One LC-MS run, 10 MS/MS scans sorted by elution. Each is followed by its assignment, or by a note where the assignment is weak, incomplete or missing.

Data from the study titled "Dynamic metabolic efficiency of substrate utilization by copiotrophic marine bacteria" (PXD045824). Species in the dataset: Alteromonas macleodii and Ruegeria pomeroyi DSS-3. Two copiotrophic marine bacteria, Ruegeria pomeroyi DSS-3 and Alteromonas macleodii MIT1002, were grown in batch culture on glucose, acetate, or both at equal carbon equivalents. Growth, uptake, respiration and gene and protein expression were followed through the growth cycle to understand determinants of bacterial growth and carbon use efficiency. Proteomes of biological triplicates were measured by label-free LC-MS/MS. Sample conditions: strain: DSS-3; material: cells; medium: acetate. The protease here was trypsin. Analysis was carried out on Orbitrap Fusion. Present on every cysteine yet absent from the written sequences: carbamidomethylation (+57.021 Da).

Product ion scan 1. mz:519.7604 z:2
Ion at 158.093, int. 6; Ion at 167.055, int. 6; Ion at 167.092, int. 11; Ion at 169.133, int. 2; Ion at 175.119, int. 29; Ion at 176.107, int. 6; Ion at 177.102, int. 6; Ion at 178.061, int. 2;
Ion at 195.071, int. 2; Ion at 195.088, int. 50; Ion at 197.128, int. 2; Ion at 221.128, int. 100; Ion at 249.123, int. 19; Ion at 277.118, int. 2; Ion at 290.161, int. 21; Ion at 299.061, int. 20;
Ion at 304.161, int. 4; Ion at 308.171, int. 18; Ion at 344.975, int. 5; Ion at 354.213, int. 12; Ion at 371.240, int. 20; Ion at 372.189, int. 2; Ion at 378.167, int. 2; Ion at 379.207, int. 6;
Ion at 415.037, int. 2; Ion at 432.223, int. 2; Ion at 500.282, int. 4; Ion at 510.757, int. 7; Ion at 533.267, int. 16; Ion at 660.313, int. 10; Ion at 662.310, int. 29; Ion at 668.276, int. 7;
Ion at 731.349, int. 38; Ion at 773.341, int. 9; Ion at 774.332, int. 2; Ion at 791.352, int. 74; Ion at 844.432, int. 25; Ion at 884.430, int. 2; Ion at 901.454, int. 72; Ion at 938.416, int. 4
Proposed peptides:
#1 HGIACEPVR (99%)
Mods: only the fixed ones; Chemical formula: C43H71N15O13S; Species: Ruegeria pomeroyi
Assigned peaks:
  158.093 y1-NH3
  167.092 a2
  169.133 PV-CO internal
  175.119 y1
  195.088 b2
  197.128 PV internal
  290.161 b3-H2O
  308.171 b3
  354.213 y3-NH3
  371.240 y3
  379.207 b4
  500.282 y4
  510.757 parent-H2O++
  660.313 y5
  668.276 b6
  731.349 y6
  844.432 y7
  884.430 y8-NH3
  901.454 y8
Another precursor seems to contribute: TFEETQER (2+, m/z 520.24): b2 249.123, y2 304.161, b3 378.167, y4 533.267, y5 662.310, y6 791.352, y7 938.416

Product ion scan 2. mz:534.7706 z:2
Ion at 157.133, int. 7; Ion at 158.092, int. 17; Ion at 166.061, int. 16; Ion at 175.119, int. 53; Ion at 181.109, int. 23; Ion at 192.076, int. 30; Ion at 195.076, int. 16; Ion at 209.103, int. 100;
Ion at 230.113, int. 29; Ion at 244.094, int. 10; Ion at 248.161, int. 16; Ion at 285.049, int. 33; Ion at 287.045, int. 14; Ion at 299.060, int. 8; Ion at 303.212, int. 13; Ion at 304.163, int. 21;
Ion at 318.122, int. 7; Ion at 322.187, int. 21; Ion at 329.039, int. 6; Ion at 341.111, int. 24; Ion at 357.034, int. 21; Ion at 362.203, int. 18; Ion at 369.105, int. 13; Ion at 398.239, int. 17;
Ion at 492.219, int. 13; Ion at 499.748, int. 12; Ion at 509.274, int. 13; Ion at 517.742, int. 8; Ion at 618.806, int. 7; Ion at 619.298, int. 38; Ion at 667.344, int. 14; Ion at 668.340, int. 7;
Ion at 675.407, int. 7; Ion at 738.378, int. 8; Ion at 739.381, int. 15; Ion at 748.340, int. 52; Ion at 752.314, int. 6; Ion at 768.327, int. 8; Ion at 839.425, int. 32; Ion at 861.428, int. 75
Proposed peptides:
#1 TQTASAFSGAK (90%)
Mods: none; Chemical formula: C45H73N13O17; Species: Ruegeria pomeroyi
Assigned peaks:
  230.113 b2
  362.203 y4
  509.274 y5
  667.344 y7
  738.378 y8
  839.425 y9
Another precursor seems to contribute: AHLEGNLCR (2+, m/z 535.26): y1 175.119, b2 209.103, b3 322.187, y5 619.298, y6 748.340, y7 861.428

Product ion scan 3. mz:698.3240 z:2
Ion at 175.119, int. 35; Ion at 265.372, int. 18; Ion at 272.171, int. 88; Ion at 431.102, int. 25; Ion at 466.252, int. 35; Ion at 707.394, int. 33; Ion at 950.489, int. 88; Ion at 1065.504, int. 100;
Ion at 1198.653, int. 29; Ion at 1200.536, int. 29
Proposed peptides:
#1 VACDGGEGALGHPR (90%)
Mods: only the fixed ones; Chemical formula: C56H90N20O20S; Species: Ruegeria pomeroyi
Assigned peaks:
  175.119 y1
  272.171 y2
  466.252 y4
  707.394 y7
  950.489 y10
  1065.504 y11

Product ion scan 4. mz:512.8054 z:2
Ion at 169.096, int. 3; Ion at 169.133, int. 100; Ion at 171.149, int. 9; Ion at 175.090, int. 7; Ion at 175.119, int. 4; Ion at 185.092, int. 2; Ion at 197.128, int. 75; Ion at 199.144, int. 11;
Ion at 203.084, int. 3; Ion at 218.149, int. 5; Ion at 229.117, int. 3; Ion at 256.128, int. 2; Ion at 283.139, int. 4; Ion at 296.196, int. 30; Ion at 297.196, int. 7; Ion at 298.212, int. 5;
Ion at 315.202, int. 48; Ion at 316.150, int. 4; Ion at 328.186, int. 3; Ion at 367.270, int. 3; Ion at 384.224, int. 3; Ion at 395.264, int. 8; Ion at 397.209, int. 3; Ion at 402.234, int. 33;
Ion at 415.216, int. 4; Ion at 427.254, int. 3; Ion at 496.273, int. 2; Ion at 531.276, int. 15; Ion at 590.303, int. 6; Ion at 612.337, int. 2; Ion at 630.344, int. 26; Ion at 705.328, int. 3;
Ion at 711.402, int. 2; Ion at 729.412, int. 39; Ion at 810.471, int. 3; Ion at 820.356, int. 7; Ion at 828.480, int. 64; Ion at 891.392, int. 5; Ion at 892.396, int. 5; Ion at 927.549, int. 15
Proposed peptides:
#1 PVVVVESPAK (99%)
Mods: none; Chemical formula: C47H81N11O14; Species: Ruegeria pomeroyi
Assigned peaks:
  169.096 PA internal
  169.133 a2
  171.149 VV-CO internal
  185.092 SP internal
  197.128 b2
  199.144 VV internal
  218.149 y2
  229.117 VE internal
  256.128 SPA internal
  296.196 b3
  298.212 VVV internal
  315.202 y3
  316.150 VES internal
  328.186 VVE internal
  367.270 a4
  384.224 y4-H2O
  395.264 b4
  402.234 y4
  415.216 VVES internal
  427.254 VVVE internal
  531.276 y5
  612.337 y6-H2O
  630.344 y6
  711.402 y7-H2O
  729.412 y7
  810.471 y8-H2O
  828.480 y8
  927.549 y9

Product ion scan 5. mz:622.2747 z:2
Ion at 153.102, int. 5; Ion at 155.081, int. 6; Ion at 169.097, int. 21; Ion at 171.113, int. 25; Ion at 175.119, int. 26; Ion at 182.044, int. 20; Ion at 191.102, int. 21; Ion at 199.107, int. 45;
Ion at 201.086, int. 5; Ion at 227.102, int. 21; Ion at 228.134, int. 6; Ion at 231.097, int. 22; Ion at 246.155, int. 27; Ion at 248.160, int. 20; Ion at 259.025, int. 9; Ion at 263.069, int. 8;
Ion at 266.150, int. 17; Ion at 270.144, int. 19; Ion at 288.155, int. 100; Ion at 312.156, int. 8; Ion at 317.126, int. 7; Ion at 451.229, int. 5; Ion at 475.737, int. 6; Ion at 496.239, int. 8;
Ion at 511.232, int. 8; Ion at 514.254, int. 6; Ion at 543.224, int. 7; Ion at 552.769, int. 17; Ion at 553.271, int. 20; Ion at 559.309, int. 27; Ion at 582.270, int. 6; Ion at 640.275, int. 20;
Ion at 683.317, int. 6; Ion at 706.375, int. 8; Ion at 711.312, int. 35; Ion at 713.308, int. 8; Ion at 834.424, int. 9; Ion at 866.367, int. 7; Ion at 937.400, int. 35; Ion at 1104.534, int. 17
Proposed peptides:
#1 DM[Oxidation]M[Oxidation]GAFPVDTK (90%)
Mods: oxidation on M2 and oxidation on M3; Chemical formula: C52H82N12O19S2; Species: Ruegeria pomeroyi
Assigned peaks:
  248.160 y2
  263.069 b2
  559.309 y5
  706.375 y6

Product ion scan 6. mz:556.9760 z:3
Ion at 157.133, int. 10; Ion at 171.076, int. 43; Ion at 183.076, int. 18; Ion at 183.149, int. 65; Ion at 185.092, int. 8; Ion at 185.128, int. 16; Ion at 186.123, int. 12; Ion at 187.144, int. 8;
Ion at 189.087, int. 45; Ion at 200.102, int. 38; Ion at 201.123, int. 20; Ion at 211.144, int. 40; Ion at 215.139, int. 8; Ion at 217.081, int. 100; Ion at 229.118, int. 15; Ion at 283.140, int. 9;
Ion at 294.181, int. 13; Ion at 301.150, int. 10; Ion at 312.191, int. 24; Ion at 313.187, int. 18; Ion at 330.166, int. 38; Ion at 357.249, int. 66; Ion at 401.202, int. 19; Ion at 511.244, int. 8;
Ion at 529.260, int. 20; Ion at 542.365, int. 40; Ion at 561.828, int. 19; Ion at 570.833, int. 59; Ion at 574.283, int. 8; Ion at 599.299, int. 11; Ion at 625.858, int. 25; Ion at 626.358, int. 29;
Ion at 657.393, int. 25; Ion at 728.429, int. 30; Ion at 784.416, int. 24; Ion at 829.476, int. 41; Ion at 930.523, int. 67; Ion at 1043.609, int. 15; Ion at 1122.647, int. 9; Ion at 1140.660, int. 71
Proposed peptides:
#1 TDIAQPLTTADGKPLK (99%)
Mods: none; Chemical formula: C73H125N19O25; Species: Ruegeria pomeroyi
Assigned peaks:
  157.133 IA-CO internal
  183.149 PL-CO internal
  185.128 IA internal
  186.123 GK internal
  187.144 LT-CO internal
  189.087 a2
  200.102 AQ internal
  201.123 DI-CO internal
  211.144 PL internal
  215.139 LT internal
  217.081 b2
  229.118 DI internal
  294.181 PLT-H2O internal
  301.150 DGK internal
  312.191 PLT internal
  313.187 IAQ internal
  330.166 b3
  357.249 y3
  401.202 b4
  529.260 b5
  542.365 y5
  561.828 y11-H2O++
  570.833 y11++
  599.299 PLTTAD internal
  625.858 y12-H2O++
  626.358 y12-H2O++ isotope
  657.393 y6
  728.429 y7
  829.476 y8
  930.523 y9
  1043.609 y10
  1122.647 y11-H2O
  1140.660 y11

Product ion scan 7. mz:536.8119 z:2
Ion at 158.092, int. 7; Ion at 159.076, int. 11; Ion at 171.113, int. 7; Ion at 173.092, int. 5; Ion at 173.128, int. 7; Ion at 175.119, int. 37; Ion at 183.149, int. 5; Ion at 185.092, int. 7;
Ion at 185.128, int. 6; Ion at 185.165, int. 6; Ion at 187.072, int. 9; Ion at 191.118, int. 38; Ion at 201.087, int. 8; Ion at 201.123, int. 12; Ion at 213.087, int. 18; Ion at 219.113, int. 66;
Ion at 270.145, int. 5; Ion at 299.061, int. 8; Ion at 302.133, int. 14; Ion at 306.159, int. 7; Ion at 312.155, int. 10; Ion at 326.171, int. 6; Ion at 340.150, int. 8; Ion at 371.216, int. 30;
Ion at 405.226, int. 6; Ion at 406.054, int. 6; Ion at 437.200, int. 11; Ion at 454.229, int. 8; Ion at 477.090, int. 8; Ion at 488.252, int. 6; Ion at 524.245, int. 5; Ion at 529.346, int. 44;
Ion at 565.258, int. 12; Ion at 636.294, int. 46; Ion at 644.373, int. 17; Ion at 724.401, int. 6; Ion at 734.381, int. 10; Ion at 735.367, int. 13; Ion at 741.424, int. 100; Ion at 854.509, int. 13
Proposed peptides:
#1 FALPDLQIR (99%)
Mods: none; Chemical formula: C50H81N13O13; Species: Ruegeria pomeroyi
Assigned peaks:
  158.092 y1-NH3
  175.119 y1
  185.092 PD-CO internal
  185.128 AL internal
  191.118 a2
  213.087 PD internal
  219.113 b2
  326.171 LPD internal
  371.216 y6++
  454.229 PDLQ internal
  529.346 y4
  644.373 y5
  724.401 y6-NH3
  741.424 y6
  854.509 y7

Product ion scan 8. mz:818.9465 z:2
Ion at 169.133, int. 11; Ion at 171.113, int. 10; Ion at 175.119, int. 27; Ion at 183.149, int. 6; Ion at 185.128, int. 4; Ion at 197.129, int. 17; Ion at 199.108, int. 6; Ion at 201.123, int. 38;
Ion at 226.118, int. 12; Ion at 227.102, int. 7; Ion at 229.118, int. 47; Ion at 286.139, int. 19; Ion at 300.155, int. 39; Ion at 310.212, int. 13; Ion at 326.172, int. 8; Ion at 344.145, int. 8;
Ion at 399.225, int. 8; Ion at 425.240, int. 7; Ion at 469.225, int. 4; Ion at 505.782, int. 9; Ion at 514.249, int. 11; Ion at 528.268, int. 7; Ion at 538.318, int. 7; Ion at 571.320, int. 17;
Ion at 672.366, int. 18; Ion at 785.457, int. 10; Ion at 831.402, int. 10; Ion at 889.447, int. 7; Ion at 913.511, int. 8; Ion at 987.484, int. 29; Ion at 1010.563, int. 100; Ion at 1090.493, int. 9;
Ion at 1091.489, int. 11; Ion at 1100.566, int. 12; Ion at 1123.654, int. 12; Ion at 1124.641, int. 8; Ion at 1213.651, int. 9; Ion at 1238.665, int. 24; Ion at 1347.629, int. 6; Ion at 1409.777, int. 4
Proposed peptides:
#1 DIAVDLPQITPALDR (99%)
Mods: none; Chemical formula: C72H121N19O24; Species: Ruegeria pomeroyi
Assigned peaks:
  171.113 AV internal
  175.119 y1
  185.128 IA internal
  199.108 TP internal
  201.123 a2
  226.118 PQ internal
  229.118 b2
  286.139 AVD internal
  300.155 b3
  399.225 b4
  505.782 y9++
  514.249 b5
  571.320 y5
  672.366 y6
  785.457 y7
  913.511 y8
  1010.563 y9
  1123.654 y10
  1238.665 y11
Another precursor seems to contribute: DIPVLLGVNGLNEER (2+, m/z 819.45): b3 326.172, b4 425.240, y9 987.484, y10 1100.566, y11 1213.651, y13 1409.777

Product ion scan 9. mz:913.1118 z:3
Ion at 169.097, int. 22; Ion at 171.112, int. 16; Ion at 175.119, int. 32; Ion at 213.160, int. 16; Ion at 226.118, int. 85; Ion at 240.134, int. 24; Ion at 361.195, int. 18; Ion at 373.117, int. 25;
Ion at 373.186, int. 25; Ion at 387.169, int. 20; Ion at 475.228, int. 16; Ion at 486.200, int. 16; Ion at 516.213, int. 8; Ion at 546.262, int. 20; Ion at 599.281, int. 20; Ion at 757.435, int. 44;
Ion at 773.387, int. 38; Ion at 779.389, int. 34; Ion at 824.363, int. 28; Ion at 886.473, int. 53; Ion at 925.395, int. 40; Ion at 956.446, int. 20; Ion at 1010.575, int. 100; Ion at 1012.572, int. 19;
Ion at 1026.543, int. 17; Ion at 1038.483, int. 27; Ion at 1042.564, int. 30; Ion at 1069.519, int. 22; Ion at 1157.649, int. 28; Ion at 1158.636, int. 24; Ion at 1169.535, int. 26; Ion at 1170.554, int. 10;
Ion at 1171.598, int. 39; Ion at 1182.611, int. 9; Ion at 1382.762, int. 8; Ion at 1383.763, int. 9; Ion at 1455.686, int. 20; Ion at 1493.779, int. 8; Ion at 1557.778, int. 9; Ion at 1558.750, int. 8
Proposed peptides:
#1 GARPETLMGLSGLGDLMLTCSSDLSR (60%)
Assigned peaks:
  175.119 y1
  824.363 y7
  925.395 y8
  1026.543 b10
  1038.483 y9
  1169.535 y10

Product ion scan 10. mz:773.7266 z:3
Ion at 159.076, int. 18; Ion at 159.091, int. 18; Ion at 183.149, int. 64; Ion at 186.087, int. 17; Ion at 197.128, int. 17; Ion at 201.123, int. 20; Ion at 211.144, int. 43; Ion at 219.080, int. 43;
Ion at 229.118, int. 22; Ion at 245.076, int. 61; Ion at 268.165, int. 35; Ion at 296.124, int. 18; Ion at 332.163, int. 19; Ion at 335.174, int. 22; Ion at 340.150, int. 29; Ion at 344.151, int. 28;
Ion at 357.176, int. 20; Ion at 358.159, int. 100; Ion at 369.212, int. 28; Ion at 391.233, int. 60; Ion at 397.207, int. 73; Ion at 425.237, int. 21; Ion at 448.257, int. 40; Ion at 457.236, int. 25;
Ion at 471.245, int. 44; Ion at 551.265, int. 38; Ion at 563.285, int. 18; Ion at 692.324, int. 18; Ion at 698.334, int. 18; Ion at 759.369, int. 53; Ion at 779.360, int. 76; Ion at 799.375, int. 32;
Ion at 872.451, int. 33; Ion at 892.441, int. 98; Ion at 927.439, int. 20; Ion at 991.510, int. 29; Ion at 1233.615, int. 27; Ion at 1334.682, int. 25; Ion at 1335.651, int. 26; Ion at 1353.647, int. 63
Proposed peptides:
#1 EDLLVPLGEPSELQTFCPFK (90%)
Mods: only the fixed ones; Chemical formula: C106H163N23O33S; Species: Ruegeria pomeroyi
Assigned peaks:
  245.076 b2
  268.165 PLG internal
  340.150 b3-H2O
  358.159 b3
  391.233 y3
  397.207 PLGE internal
  471.245 b4
  551.265 y4
  698.334 y5
  799.375 y6
  927.439 y7
  1335.651 y11-H2O
  1353.647 y11
Another precursor seems to contribute: AM[Oxidation]LQDIAILTGGQVISEDLGMK (3+, m/z 773.73): b2 219.080, b3 332.163, y3 335.174, y4 448.257, y5 563.285, y6 692.324, b7 759.369, y7 779.360, b8 872.451, y8 892.441, y9 991.510, y12 1233.615